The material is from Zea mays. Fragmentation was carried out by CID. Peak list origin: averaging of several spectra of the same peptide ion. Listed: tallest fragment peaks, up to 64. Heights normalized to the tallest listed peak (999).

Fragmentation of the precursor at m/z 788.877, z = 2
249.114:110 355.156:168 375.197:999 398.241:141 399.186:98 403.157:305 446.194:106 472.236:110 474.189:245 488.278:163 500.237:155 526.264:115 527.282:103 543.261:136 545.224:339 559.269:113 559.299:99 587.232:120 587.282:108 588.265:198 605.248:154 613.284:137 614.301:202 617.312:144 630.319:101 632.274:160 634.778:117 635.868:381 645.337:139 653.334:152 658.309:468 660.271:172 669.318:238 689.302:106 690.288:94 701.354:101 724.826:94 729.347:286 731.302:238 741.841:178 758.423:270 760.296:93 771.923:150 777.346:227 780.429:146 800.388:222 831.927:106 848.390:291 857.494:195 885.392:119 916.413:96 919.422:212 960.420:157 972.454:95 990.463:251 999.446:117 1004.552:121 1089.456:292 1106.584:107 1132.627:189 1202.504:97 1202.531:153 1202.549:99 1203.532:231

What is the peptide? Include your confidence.
WSAELAAAC(+57.02)EIWK(+42.01) [98%]

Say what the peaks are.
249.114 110 ?
355.156 168 ?
375.197 999 y2
398.241 141 ?
399.186 98 ?
403.157 305 internal C(+57.02)EI
446.194 106 a4
472.236 110 ?
474.189 245 b4
488.278 163 y3
500.237 155 ?
526.264 115 ?
527.282 103 ?
543.261 136 y9-18^2+
545.224 339 ?
559.269 113 ?
559.299 99 ?
587.232 120 ?
587.282 108 b5
588.265 198 ?
605.248 154 ?
613.284 137 ?
614.301 202 ?
617.312 144 y4
630.319 101 a6
632.274 160 ?
634.778 117 ?
635.868 381 ?
645.337 139 ?
653.334 152 ?
658.309 468 b6
660.271 172 ?
669.318 238 ?
689.302 106 ?
690.288 94 ?
701.354 101 a7
724.826 94 ?
729.347 286 b7
731.302 238 ?
741.841 178 ?
758.423 270 ?
760.296 93 ?
771.923 150 ?
777.346 227 y5
780.429 146 ?
800.388 222 b8
831.927 106 ?
848.390 291 y6
857.494 195 ?
885.392 119 ?
916.413 96 ?
919.422 212 y7
960.420 157 b9
972.454 95 y8-18
990.463 251 y8
999.446 117 ?
1004.552 121 ?
1089.456 292 b10
1106.584 107 ?
1132.627 189 ?
1202.504 97 ?
1202.531 153 ?
1202.549 99 b11
1203.532 231 ?

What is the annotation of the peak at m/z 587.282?
That peak, m/z 587.282, is b5: the first 5 residues (WSAEL), charge 1+.